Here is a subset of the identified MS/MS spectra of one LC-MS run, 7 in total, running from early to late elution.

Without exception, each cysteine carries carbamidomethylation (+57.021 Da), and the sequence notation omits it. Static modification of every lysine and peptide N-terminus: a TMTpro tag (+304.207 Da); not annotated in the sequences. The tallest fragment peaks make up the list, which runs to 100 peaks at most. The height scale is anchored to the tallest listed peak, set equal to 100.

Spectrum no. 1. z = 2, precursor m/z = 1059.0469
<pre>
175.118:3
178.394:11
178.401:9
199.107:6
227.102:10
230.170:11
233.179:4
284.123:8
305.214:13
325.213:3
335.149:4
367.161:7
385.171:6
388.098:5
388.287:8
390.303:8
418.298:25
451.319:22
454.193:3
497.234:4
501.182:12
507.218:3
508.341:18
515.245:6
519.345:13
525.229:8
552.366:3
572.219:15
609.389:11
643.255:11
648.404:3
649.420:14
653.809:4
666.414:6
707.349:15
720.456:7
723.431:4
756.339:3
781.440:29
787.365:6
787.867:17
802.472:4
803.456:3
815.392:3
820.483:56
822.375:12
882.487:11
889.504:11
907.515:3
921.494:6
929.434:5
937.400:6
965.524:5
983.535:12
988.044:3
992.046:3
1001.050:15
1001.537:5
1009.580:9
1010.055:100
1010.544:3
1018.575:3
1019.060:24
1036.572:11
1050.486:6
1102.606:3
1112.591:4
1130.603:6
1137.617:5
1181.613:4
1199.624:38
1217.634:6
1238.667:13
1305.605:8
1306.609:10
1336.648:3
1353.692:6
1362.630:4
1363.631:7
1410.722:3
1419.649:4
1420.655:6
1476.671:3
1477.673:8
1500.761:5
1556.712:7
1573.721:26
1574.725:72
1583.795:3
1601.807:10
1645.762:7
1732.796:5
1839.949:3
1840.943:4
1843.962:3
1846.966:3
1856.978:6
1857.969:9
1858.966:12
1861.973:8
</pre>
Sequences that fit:
1. LTFDTTFS[Phospho]PNTGK - 99%
Modifications: phosphorylation on S8
Formula: C80[13C]14H148N17[15N]4O31P
Bond coverage: 12 of 12
Assignments:
305.214: tag ion
390.303: a1
418.298: b1
451.319: y1
508.341: y2
519.345: b2
609.389: y3
648.404: b3-H2O
666.414: b3
723.431: y4
781.440: b4
802.472: y5-H2O
803.456: y5-NH3
820.483: y5
882.487: b5
889.504: y6-H3PO4
965.524: b6-H2O
983.535: b6
1010.055: precursor-H3PO4^2
1036.572: y7-H3PO4
1102.606: a7
1112.591: b7-H2O
1130.603: b7
1137.617: y8-H3PO4
1199.624: b8-H3PO4
1238.667: y9-H3PO4
1336.648: y9
1353.692: y10-H3PO4
1410.722: b10-H3PO4
1500.761: y11-H3PO4
1601.807: y12-H3PO4

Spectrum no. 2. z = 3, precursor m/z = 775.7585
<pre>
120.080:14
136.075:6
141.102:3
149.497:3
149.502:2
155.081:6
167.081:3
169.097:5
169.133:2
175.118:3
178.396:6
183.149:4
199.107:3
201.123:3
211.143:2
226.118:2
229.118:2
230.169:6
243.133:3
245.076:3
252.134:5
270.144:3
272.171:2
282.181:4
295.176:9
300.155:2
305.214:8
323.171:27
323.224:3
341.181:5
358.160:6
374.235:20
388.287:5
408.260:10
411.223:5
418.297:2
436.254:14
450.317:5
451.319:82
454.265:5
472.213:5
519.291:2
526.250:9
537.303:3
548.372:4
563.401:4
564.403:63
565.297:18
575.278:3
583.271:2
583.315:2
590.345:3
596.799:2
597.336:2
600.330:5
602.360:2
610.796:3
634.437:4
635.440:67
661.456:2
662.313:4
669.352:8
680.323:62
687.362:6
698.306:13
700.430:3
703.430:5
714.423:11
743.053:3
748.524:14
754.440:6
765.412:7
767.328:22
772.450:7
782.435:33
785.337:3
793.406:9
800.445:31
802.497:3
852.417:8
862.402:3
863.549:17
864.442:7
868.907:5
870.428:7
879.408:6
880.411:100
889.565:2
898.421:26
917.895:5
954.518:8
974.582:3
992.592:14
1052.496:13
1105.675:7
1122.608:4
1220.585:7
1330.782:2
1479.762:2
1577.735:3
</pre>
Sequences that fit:
1. S[Phospho]PESLPGPALEDIAIK - 99%
Modifications: phosphorylation on S1
Formula: C89[13C]14H172N19[15N]4O34P
Bond coverage: 13 of 15
Assignments:
141.102: PA-CO internal
155.081: PG internal
169.097: PA internal
183.149: LP-CO internal
201.123: SL internal
211.143: LP internal
226.118: GPA internal
229.118: DI internal
243.133: LE internal
245.076: ED internal
252.134: PGP internal
282.181: PAL internal
300.155: DIA internal
305.214: tag ion
323.171: PGPA internal
358.160: LED internal
411.223: PALE internal
436.254: PGPAL internal
451.319: y1
472.213: b1
526.250: PALED internal
564.403: y2
565.297: PGPALE internal
600.330: b3-H3PO4
635.440: y3
687.362: b4-H3PO4
698.306: b3
714.423: y11^2
748.524: y4
767.328: b4-H2O
785.337: b4
800.445: b5-H3PO4
863.549: y5
870.428: a5
880.411: b5-H2O
898.421: b5
954.518: b7-H3PO4
974.582: y6-H2O
992.592: y6
1052.496: b7
1105.675: y7
1122.608: b9-H3PO4
1220.585: b9
1330.782: y10
1479.762: b12-H3PO4
1577.735: b12

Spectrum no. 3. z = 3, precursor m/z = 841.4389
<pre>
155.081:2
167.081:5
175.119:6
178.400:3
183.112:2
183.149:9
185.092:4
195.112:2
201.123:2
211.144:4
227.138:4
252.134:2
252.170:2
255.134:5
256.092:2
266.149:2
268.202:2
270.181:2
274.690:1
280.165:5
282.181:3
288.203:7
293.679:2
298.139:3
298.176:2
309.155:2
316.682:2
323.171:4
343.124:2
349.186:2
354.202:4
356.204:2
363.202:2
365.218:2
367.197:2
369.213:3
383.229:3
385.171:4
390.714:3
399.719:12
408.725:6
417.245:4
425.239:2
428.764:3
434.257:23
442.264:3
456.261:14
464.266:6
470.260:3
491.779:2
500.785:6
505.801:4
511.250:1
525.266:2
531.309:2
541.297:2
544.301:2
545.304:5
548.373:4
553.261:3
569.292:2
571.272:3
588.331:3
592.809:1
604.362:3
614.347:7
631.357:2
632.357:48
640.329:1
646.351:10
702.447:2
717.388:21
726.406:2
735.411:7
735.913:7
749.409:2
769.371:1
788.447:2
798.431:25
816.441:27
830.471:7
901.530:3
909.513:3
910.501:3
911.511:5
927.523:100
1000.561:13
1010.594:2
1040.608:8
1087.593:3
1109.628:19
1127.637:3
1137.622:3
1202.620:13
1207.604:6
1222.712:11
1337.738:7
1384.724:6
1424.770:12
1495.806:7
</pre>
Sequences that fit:
1. EPTPSIASDIS[Phospho]LPIATQELR - 99%
Modifications: phosphorylation on S11
Formula: C101[13C]7H182N25[15N]2O39P
Bond coverage: 17 of 19
Assignments:
167.081: PS-H2O internal
175.119: y1
183.112: SI-H2O internal
183.149: LP-CO internal
185.092: PS internal
201.123: SI internal
211.144: LP internal
280.165: PSI-H2O internal
282.181: PIA internal
288.203: y2
298.176: PSI internal
369.213: PSIA internal
383.229: PIAT internal
417.245: y3
434.257: b1
464.266: y8^2
531.309: b2
545.304: y4
571.272: PSIASD internal
604.362: a3
614.347: b3-H2O
632.357: b3
640.329: PIATQE internal
646.351: y5
717.388: y6
788.447: a5
798.431: b5-H2O
816.441: b5
830.471: y7
909.513: y8-H2O
910.501: y8-NH3
911.511: b6-H2O
927.523: y8
1000.561: b7
1040.608: y9
1087.593: b8
1109.628: y10-H3PO4
1202.620: b9
1207.604: y10
1222.712: y11-H3PO4
1337.738: y12-H3PO4
1384.724: b11-H3PO4
1424.770: y13-H3PO4
1495.806: y14-H3PO4

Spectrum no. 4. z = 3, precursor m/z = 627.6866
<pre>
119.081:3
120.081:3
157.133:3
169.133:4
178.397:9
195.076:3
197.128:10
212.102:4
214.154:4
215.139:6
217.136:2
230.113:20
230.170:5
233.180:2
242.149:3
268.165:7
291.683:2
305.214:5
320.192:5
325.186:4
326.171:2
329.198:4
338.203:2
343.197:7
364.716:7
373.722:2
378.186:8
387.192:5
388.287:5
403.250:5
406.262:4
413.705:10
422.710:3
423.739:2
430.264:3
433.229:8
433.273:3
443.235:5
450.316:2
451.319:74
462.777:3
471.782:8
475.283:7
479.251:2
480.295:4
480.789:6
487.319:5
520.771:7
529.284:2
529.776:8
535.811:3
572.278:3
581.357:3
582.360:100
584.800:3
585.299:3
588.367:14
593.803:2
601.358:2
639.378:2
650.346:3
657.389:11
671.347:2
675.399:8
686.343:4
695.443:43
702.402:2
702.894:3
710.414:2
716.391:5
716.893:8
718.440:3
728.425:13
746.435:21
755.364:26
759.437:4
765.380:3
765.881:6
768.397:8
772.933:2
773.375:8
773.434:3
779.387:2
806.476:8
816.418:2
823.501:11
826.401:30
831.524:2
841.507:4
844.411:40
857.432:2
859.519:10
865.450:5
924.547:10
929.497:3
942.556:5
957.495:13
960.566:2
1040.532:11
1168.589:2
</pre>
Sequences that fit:
1. TS[Phospho]LSALTQLMK - 95%
Modifications: phosphorylation on S2
Formula: C67[13C]14H144N15[15N]4O26PS
Bond coverage: 9 of 10
Assignments:
197.128: LT-H2O internal
212.102: TQ-H2O internal
214.154: QL-CO internal
215.139: LT internal
230.113: TQ internal
242.149: QL internal
291.683: y2^2
305.214: tag ion
325.186: LTQ-H2O internal
343.197: LTQ internal
406.262: b1
451.319: y1
462.777: y5^2
475.283: b2-H3PO4
582.360: y2
588.367: b3-H3PO4
675.399: b4-H3PO4
686.343: b3
695.443: y3
746.435: b5-H3PO4
755.364: b4-H2O
773.375: b4
806.476: y4-NH3
816.418: a5
823.501: y4
826.401: b5-H2O
844.411: b5
859.519: b6-H3PO4
924.547: y5
929.497: a6
957.495: b6
960.566: b7-H3PO4
1040.532: b7-H2O
1168.589: b8-H2O

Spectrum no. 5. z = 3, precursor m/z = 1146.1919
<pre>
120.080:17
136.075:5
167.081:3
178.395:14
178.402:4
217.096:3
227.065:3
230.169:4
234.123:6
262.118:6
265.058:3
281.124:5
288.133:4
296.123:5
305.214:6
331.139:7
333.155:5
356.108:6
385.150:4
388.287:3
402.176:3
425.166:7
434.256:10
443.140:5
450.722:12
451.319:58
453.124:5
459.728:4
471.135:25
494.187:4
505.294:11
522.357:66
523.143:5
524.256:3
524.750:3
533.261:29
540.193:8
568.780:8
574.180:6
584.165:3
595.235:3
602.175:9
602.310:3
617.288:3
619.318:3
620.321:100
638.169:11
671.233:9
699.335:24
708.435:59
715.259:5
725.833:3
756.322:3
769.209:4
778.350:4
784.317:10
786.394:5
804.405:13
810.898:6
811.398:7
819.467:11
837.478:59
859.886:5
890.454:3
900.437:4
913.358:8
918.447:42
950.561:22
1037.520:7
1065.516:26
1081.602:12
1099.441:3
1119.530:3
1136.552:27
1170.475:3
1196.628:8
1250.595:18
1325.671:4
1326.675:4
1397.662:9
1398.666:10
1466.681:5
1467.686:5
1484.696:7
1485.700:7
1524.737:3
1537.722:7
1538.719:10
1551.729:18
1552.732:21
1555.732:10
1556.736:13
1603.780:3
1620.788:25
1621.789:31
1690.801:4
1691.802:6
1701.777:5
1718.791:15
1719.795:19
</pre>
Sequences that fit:
1. EADPSNFANFSAYPS[Phospho]EEDMIEWAK - 99%
Modifications: phosphorylation on S15
Formula: C138[13C]14H221N30[15N]4O52PS
Bond coverage: 20 of 23
Assignments:
120.080: imm. F
136.075: imm. Y
234.123: NF-CO internal
262.118: NF internal
265.058: PS[Phospho] internal
305.214: tag ion
333.155: NFA internal
434.256: b1
451.319: y1
505.294: b2
522.357: y2
523.143: PS[Phospho]EE internal
602.310: b3-H2O
620.321: b3
638.169: PS[Phospho]EED internal
708.435: y3
769.209: PS[Phospho]EEDM internal
786.394: b5-H2O
804.405: b5
810.898: y11-H3PO4^2
811.398: y11-H3PO4^2 isotope
819.467: y4-H2O
837.478: y4
859.886: y11^2
890.454: a6
900.437: b6-H2O
918.447: b6
950.561: y5
1037.520: a7
1065.516: b7
1081.602: y6
1119.530: b8-NH3
1136.552: b8
1196.628: y7
1250.595: b9
1325.671: y8
1326.675: y8 isotope
1397.662: b10
1398.666: b10 isotope
1466.681: b11-H2O
1467.686: b11-H2O isotope
1484.696: b11
1485.700: b11 isotope
1537.722: b12-H2O
1538.719: b12-NH3
1555.732: b12
1556.736: b12 isotope
1620.788: y11-H3PO4
1621.789: y11-H3PO4 isotope
1690.801: a13
1691.802: a13 isotope
1701.777: b13-NH3
1718.791: b13
1719.795: b13 isotope

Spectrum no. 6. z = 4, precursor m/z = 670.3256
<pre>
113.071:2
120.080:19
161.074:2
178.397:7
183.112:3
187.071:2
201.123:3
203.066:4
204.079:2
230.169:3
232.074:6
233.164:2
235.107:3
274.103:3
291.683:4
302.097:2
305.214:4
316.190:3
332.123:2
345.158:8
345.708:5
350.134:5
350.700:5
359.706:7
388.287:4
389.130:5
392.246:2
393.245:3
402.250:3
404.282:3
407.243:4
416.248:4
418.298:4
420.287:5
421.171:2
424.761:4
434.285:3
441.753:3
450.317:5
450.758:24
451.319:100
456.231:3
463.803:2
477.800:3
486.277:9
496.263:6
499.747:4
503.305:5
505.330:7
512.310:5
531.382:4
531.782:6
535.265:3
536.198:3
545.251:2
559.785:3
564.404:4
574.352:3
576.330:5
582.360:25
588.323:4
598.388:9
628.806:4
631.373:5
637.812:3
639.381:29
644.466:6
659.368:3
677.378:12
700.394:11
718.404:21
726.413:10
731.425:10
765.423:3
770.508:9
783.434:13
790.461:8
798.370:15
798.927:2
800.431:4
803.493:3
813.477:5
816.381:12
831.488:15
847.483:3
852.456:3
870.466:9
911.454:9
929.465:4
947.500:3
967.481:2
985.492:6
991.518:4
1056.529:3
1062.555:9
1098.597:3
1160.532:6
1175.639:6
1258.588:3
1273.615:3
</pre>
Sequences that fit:
1. SLS[Phospho]GSLCALFSDADSGSGMK - 99%
Modifications: phosphorylation on S3
Formula: C97[13C]14H183N24[15N]4O41PS2
Bond coverage: 15 of 19
Assignments:
120.080: imm. F
183.112: SL-H2O internal
187.071: DA internal
201.123: SL internal
203.066: SD internal
204.079: CA-CO internal
232.074: CA internal
235.107: FS internal
274.103: SDA internal
291.683: y2^2
302.097: DAD internal
305.214: tag ion
332.123: FSD-H2O internal
345.158: LCA internal
350.134: FSD internal
389.130: SDAD internal
392.246: b1
421.171: FSDA internal
451.319: y1
505.330: b2
574.352: b3-H3PO4
582.360: y2
631.373: b4-H3PO4
639.381: y3
718.404: b5-H3PO4
726.413: y4
765.423: y5-H2O
783.434: y5
798.370: b5-H2O
816.381: b5
831.488: b6-H3PO4
852.456: y6-H2O
870.466: y6
911.454: b6-H2O
929.465: b6
967.481: y7-H2O
985.492: y7
991.518: b7-H3PO4
1056.529: y8
1062.555: b8-H3PO4
1160.532: b8
1175.639: b9-H3PO4
1258.588: y10
1273.615: b9

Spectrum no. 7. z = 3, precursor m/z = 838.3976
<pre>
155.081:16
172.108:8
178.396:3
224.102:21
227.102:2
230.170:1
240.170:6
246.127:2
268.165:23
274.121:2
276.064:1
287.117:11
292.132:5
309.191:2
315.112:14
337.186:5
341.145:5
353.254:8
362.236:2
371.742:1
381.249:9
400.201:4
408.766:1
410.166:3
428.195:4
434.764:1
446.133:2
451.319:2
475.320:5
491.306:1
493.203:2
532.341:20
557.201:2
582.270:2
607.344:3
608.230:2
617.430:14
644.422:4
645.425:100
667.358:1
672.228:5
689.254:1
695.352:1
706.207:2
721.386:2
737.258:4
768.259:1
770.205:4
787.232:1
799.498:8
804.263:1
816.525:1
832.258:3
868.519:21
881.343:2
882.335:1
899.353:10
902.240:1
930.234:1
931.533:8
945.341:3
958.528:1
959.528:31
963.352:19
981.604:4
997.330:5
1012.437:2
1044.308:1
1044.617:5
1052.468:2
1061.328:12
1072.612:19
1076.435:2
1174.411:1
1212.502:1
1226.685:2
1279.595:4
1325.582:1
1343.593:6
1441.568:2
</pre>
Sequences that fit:
1. GLGLPGCIPGLLPENS[Phospho]M[Oxidation]DCI - 99%
Modifications: phosphorylation on S16 and oxidation on M17
Formula: C98[13C]7H175N24[15N]2O36PS3
Bond coverage: 11 of 19
Assignments:
155.081: PG internal
227.102: PE internal
268.165: GLP internal
274.121: y2-H2O
276.064: DC internal
292.132: y2
315.112: PGC internal
341.145: PEN internal
362.236: b1
381.249: LGLP internal
428.195: LPGC internal
475.320: b2
532.341: b3
582.270: PGCIPG internal
607.344: PGLLPE internal
617.430: a4
645.425: b4
737.258: y6-H3PO4
770.205: PENS[Phospho]M[Oxidation]D internal
799.498: b6
931.533: a7
959.528: b7
963.352: y8-H3PO4
997.330: y8-CH4SO
1044.308: y8-NH3
1044.617: a8
1061.328: y8
1072.612: b8
1076.435: y9-H3PO4
1174.411: y9
1226.685: b10
1343.593: y12-H3PO4
1441.568: y12

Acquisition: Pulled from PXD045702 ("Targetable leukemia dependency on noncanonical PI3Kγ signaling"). Organism of origin: Homo sapiens. Urea lysis, reduction/alkylation, LysC/trypsin digestion, TMTpro-18plex labelling, Fe-NTA phosphopeptide enrichment (mini-phos), StageTip desalting; nanoLC on Accucore C18 column, Orbitrap Fusion Lumos with FAIMSpro, high-resolution MS2. Sample details: extract: phosphopeptide enrichment (Fe-NTA). The digesting enzyme was trypsin. Run on Orbitrap Fusion Lumos, fragmented with HCD.